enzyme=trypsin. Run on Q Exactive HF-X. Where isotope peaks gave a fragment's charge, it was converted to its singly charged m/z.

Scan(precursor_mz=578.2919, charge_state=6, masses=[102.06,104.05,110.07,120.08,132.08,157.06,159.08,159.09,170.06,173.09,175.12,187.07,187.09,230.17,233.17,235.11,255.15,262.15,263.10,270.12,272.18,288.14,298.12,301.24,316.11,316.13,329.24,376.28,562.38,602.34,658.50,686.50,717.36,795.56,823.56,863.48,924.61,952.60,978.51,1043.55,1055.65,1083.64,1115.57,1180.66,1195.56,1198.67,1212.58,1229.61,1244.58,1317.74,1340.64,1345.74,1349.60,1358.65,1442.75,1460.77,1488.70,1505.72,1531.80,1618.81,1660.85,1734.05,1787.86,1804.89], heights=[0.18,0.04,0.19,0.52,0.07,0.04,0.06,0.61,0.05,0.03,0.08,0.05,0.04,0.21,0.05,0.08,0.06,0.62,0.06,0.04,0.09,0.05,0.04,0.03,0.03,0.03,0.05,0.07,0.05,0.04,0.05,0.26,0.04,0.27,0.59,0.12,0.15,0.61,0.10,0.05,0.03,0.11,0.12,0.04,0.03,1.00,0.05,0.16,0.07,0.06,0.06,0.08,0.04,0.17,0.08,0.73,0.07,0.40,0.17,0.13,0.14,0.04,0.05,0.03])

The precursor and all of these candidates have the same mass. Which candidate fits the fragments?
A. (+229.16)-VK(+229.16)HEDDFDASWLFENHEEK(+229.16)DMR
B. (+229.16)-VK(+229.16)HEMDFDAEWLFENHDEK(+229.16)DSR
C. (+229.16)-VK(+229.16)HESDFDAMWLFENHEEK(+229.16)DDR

B. In terms of matched b and y ions, the counts are 5 for A, 20 for B and 7 for C.

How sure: near certain
Labelled peaks: imm. E 102.06; imm. M 104.05; imm. H 110.07; imm. F 120.08; int. DA-28 159.08; imm. W 159.09; y1 175.12; int. DA 187.07; tag ion 230.17; int. DF-28 235.11; y2 262.15; int. DF 263.10; int. EW-28 288.14; int. EW-18 298.12; a1 301.24; int. DAE 316.11; int. EW 316.13; b1 329.24; int. DEK(+229.16) 602.34; a2 658.50; b2 686.50; int. DEK(+229.16)D 717.36; a3 795.56; b3 823.56; y5 863.48; a4 924.61; b4 952.60; y6 978.51; a5 1055.65; b5 1083.64; y7 1115.57; b6-18 1180.66; b6 1198.67; y8-17 1212.58; y8 1229.61; a7 1317.74; y9-18 1340.64; b7 1345.74; y9 1358.65; b8-18 1442.75; b8 1460.77; y10-17 1488.70; y10 1505.72; b9 1531.80; y11 1618.81; b10 1660.85; y12-17 1787.86; y12 1804.89